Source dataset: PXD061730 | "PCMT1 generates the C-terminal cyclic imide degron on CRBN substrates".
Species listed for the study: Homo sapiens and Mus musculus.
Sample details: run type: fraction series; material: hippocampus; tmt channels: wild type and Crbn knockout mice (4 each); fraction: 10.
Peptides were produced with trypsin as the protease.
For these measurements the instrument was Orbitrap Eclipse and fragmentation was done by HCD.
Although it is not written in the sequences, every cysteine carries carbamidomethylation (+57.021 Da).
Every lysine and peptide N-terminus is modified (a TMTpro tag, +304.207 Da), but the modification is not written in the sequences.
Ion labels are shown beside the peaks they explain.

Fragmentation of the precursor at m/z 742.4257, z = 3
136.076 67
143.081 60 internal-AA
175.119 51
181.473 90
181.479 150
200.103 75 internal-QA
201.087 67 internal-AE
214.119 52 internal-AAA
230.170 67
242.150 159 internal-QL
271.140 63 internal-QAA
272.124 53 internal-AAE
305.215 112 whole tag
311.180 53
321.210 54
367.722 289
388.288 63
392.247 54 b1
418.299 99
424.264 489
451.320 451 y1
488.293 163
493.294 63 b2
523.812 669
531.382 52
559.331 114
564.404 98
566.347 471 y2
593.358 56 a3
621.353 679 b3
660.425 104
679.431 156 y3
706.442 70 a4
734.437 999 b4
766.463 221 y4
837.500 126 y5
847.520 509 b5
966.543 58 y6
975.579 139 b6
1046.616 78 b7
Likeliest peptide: STQLLQAAAAEASLN(deam)K
Assignment confidence: confident
Alternatives: none found
Share of listed intensity explained: 64%; Backbone bonds with an ion: 13 of 15; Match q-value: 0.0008; Order not fixed by the main ion series: none